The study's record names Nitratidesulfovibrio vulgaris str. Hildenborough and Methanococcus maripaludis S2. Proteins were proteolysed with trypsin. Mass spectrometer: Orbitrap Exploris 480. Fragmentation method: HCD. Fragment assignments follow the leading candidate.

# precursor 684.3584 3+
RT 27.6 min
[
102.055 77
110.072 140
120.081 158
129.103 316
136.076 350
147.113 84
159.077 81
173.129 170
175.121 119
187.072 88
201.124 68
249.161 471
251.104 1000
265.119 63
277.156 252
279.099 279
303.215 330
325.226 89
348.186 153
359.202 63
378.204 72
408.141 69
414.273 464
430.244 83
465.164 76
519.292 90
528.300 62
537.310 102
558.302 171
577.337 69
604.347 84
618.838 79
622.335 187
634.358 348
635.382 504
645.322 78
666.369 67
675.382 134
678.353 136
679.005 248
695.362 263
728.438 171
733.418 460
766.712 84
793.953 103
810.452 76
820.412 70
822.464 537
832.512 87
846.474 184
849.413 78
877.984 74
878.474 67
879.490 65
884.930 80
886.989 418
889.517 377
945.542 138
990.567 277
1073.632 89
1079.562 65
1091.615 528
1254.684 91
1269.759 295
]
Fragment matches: 695.362 y6, 622.335 y18^3+, 558.302 y5, 348.186 y6^2+, 110.072 Imm-H, 678.353 precursor-18^3+, 175.121 y1, 187.072 b2, 430.244 y4, 159.077 a2, 102.055 Imm-E, 810.452 y15^2+, 879.490 y8, 1079.562 y10, 359.202 y3
Suggested sequence: GESGTGKELLAEAIHQASPR, very likely, 90%; DYEGMSVPVKVIVDTDKR, long shot, 5%
Monoisotopic mass: 2050.0443 Da | Mass error: +4.4 ppm | Share of listed intensity explained: 15% | Bond coverage: 9 of 19 | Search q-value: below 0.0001 | Organism: Nitratidesulfovibrio vulgaris | Neutral mass: 2050.053 Da | Residues the ladder does not order: G1-E2, S3-T5, G6-L10, A11-E12, A13-I14, S18-P19
Probable second peptide in the scan: IYTTGVVGYPGLK (2+), giving 147.113 y1, 277.156 b2, 378.204 b3, 414.273 y4, 577.337 y5, 634.358 y6, 889.517 y9, 990.567 y10, 1091.615 y11, 1254.684 y12